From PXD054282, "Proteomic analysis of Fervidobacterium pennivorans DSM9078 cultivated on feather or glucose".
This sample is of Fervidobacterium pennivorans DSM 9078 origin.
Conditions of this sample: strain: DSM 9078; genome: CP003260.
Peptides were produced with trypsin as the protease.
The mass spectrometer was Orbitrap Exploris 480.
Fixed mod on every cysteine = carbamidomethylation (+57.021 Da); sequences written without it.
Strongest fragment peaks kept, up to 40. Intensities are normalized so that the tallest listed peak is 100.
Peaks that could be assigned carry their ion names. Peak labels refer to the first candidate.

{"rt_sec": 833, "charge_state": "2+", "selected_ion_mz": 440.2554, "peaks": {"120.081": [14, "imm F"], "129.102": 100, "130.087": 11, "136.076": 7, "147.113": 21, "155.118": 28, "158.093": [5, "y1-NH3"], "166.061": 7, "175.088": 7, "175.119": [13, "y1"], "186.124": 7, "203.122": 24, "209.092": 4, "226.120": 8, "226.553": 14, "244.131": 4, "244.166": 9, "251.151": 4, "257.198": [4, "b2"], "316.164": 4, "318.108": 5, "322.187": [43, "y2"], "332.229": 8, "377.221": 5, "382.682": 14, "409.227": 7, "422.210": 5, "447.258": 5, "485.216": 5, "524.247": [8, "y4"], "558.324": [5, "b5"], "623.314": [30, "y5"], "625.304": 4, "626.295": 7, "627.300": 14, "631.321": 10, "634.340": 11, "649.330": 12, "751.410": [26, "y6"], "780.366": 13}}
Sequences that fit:
  KKVSDFR	0.99
Modifications: none
Molecular formula: C39H66N12O11
Monoisotopic mass: 878.4974 Da
Mass error: -1.3 ppm
Matched intensity: 28%
Bonds covered: 5 of 6
Source protein: Beta-glucosidase-like glycosyl hydrolase (Ferpe_0440, H9UAN7)
Residues: 403-409
Organism: Fervidobacterium pennivorans